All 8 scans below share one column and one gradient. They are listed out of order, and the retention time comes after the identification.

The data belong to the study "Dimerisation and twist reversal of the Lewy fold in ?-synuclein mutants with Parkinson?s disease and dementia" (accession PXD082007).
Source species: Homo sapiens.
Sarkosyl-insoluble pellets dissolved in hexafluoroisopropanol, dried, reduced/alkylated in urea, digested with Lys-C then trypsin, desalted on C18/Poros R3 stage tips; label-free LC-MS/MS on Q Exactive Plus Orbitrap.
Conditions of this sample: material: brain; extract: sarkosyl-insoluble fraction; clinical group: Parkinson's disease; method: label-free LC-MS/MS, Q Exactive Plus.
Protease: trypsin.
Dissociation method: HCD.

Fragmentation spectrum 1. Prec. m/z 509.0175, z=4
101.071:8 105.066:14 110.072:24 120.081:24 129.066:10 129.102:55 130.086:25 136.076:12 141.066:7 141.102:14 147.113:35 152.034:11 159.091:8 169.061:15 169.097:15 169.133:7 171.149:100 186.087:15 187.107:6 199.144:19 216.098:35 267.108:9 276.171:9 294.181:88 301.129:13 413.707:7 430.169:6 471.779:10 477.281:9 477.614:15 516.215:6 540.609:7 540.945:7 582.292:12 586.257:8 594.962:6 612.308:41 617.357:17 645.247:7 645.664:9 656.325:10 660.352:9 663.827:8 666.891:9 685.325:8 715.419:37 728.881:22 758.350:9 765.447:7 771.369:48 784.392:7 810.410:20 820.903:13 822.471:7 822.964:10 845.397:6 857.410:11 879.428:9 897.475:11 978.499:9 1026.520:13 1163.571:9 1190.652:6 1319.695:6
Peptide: VVSQYHELVVQARDDFK (0.99)
Fragment assignments: {"imm Q": 101.071, "imm H": 110.072, "imm F": 120.081, "y1-H2O": 129.102, "y1-NH3": 130.086, "imm Y": 136.076, "y1": 147.113, "VS-H2O internal": 169.097, "a2": 171.149, "VS internal": 187.107, "b2": 199.144, "SQ internal": 216.098, "HE internal": 267.108, "y2-H2O": 276.171, "y2": 294.181, "YH internal": 301.129, "YHE internal": 430.169, "y13+++": 540.609, "y13+++ isotope": 540.945, "y15+++": 612.308, "y11++": 660.352, "y12++": 728.881, "y13++": 810.410, "y7": 879.428, "y8": 978.499, "y10": 1190.652, "y11": 1319.695}
tR = 111.4 min

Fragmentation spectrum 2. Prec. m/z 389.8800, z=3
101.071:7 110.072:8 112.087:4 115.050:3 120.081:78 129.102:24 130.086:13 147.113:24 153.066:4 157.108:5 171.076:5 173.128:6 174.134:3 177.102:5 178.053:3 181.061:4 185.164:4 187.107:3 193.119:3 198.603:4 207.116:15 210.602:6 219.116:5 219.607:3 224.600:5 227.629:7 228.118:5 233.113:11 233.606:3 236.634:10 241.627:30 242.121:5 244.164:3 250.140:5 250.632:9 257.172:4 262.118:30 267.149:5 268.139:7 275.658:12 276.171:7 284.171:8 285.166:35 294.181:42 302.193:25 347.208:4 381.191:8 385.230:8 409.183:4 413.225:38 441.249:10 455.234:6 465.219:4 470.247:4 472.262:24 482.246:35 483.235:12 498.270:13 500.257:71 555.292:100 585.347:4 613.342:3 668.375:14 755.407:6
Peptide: RQQSLGGFFK (0.99)
Fragment assignments: {"imm Q": 101.071, "imm R-NH3": 112.087, "GG internal": 115.050, "imm F": 120.081, "y1-H2O": 129.102, "y1-NH3": 130.086, "y1": 147.113, "b3-NH3++": 198.603, "b3++": 207.116, "b4-H2O++": 241.627, "b4-NH3++": 242.121, "b4++": 250.632, "a2": 257.172, "GGF internal": 262.118, "b2-NH3": 268.139, "y2-H2O": 276.171, "b2": 285.166, "y2": 294.181, "a3": 385.230, "GGFF internal": 409.183, "b3": 413.225, "y3": 441.249, "a4": 472.262, "b4-H2O": 482.246, "b4-NH3": 483.235, "y4": 498.270, "b4": 500.257, "y5": 555.292, "a5": 585.347, "b5": 613.342, "y6": 668.375, "y7": 755.407}
tR = 80.6 min

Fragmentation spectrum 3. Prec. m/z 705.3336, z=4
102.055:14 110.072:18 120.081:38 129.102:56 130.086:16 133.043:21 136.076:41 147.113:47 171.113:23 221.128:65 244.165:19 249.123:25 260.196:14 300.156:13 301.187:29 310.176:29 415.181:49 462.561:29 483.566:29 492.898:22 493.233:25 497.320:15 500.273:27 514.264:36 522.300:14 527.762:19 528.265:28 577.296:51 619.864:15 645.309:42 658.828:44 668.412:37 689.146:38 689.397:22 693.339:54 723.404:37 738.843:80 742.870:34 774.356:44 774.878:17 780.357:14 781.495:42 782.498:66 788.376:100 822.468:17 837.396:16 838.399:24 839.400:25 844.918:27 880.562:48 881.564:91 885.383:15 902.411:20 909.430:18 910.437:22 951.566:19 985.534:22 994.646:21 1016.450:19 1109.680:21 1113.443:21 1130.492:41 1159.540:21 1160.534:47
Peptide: KASSRSWHNVYC[Carbamidomethyl]VINNQEMGFYK (0.99)
Fragment assignments: {"imm E": 102.055, "imm H": 110.072, "imm F": 120.081, "y1-H2O": 129.102, "y1-NH3": 130.086, "imm C(cam)": 133.043, "imm Y": 136.076, "y1": 147.113, "y4-NH3++": 249.123, "y2": 310.176, "b12+++": 492.898, "b12+++ isotope": 493.233, "y4": 514.264, "b9++": 527.762, "b10++": 577.296, "y5": 645.309, "b11++": 658.828, "b12++": 738.843, "b13++": 788.376, "b14++": 844.918, "y7-NH3": 885.383, "y7": 902.411, "y8": 1016.450, "y9": 1130.492}
Probably co-isolated: LALQYVPEPVPGK/2 at m/z 705.90, with y3 301.187, y7 723.404, y8 822.468, y9 985.534
tR = 127.6 min

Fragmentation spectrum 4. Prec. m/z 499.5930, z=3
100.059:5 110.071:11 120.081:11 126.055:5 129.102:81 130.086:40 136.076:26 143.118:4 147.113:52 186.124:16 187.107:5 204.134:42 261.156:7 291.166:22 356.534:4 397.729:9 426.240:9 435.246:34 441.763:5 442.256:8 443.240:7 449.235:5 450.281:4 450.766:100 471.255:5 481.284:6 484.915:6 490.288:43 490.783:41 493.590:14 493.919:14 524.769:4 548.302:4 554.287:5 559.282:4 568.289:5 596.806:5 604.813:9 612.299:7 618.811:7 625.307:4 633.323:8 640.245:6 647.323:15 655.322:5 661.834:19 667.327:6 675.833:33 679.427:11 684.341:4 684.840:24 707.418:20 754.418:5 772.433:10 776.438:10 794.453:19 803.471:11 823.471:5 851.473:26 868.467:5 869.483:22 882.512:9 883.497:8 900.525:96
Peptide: AVRRPSSMYSTGGK (0.99)
Fragment assignments: {"y1-H2O": 129.102, "y1-NH3": 130.086, "imm Y": 136.076, "a2": 143.118, "y1": 147.113, "y2-H2O": 186.124, "y2-NH3": 187.107, "y2": 204.134, "y3": 261.156, "b8++": 443.240, "y5": 449.235, "precursor-H2O+++": 493.590, "precursor-NH3+++": 493.919, "b9++": 524.769, "b10-H2O++": 559.282, "b10++": 568.289, "y6": 612.299, "b11++": 618.811, "b12++": 647.323, "y12-NH3++": 655.322, "b13++": 675.833}
tR = 17.0 min

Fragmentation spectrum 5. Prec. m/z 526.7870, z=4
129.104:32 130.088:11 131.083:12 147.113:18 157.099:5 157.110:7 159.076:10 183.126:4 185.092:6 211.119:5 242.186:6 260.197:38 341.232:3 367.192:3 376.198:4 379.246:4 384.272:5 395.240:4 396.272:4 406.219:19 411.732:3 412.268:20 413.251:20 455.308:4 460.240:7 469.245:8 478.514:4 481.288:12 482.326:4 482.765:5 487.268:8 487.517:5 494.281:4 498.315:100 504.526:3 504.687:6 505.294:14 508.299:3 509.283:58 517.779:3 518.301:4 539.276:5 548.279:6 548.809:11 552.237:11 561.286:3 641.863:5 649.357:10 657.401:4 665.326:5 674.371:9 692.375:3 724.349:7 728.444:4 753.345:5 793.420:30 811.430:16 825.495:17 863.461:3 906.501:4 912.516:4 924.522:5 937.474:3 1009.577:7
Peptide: ASPARHTTSVSPSPAGRSPLK (0.99)
Fragment assignments: {"y1-NH3": 130.088, "a2": 131.083, "y1": 147.113, "b2": 159.076, "y2": 260.197, "y8++": 413.251, "y19++++": 487.268, "y19++++ isotope": 487.517, "y10++": 505.294, "b11-H2O++": 539.276, "b11++": 548.279, "y11++": 548.809, "y13++": 641.863, "y19+++": 649.357, "y6": 657.401, "y14++": 692.375, "y7": 728.444, "y16++": 811.430, "y8": 825.495, "y9": 912.516, "y10": 1009.577}
Probably co-isolated: KIHGEIDIK/2 at m/z 526.81, with b2 242.186, b3 379.246, y6 674.371, b7 793.420, b8 906.501
tR = 24.9 min

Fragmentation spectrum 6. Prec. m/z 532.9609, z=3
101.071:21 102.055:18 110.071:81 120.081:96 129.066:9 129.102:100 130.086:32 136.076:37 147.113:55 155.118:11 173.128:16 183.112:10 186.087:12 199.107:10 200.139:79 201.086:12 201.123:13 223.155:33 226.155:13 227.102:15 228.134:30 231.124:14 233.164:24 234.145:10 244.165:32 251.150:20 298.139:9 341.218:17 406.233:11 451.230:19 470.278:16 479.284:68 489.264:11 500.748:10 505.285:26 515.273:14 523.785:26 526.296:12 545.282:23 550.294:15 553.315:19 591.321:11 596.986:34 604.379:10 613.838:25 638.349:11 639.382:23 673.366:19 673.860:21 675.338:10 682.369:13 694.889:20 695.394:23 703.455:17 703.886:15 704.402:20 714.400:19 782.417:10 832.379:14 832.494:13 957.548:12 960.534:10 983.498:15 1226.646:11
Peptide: HIAEVSQEVTRSLK (0.98)
Fragment assignments: {"imm Q": 101.071, "imm E": 102.055, "imm H": 110.071, "y1-H2O": 129.102, "y1-NH3": 130.086, "y1": 147.113, "a2": 223.155, "b2": 251.150, "b4": 451.230, "b5": 550.294, "y5": 604.379, "y11++": 638.349, "y12++": 673.860, "y6": 703.455, "y7": 832.494, "y8": 960.534}
tR = 78.7 min

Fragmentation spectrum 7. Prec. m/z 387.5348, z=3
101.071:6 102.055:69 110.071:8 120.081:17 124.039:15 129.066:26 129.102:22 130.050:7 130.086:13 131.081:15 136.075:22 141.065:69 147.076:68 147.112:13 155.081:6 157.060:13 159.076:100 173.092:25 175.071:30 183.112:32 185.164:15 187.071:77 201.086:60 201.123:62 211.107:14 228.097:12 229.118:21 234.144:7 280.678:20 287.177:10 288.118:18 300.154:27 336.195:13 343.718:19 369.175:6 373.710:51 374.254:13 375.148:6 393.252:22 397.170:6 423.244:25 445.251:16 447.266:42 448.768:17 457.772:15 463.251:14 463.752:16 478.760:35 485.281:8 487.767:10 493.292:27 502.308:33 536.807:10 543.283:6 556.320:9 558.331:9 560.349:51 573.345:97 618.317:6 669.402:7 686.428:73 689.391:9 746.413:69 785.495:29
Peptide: GEEVGELSRGK (0.99)
Fragment assignments: {"imm E": 102.055, "y1-H2O": 129.102, "y1-NH3": 130.086, "y1": 147.112, "a2": 159.076, "b2": 187.071, "y5++": 280.678, "a3": 288.118, "GEL internal": 300.154, "y6-H2O++": 336.195, "y7++": 373.710, "b4-H2O": 397.170, "y8++": 423.244, "y4": 447.266, "y9-H2O++": 478.760, "y9++": 487.767, "y10-H2O++": 543.283, "y5": 560.349, "y6": 689.391, "y7": 746.413}
Probably co-isolated: SSAEVIAQARK/3 at m/z 387.22, with b2 175.071, b4 375.148, y4 502.308, y5 573.345, y6 686.428, y7 785.495
tR = 20.5 min

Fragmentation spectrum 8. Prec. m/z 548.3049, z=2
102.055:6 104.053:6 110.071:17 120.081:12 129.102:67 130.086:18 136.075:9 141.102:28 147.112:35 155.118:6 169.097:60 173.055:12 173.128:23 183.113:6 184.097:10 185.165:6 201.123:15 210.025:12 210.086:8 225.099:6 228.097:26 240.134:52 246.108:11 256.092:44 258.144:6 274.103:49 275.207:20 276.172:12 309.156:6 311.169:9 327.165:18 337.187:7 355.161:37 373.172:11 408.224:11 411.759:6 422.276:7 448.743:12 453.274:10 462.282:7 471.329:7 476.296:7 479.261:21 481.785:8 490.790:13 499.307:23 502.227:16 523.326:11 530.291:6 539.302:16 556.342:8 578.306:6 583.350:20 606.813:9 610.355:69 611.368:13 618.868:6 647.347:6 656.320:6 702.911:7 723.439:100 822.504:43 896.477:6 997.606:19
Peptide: DGTVISTFKK (0.99)
Fragment assignments: {"imm F": 120.081, "y1-H2O": 129.102, "y1-NH3": 130.086, "y1": 147.112, "b2": 173.055, "TV-CO internal": 173.128, "TV-H2O internal": 183.113, "TV internal": 201.123, "GTV-H2O internal": 240.134, "a3": 246.108, "b3-H2O": 256.092, "GTV internal": 258.144, "b3": 274.103, "y2": 275.207, "FK internal": 276.172, "b4-H2O": 355.161, "b4": 373.172, "y7++": 411.759, "y3": 422.276, "y8-H2O++": 453.274, "y8++": 462.282, "y9-H2O++": 481.785, "y9++": 490.790, "y4": 523.326, "precursor-H2O++": 539.302, "y5": 610.355, "b7-H2O": 656.320, "y6": 723.439, "y7": 822.504}
tR = 51.2 min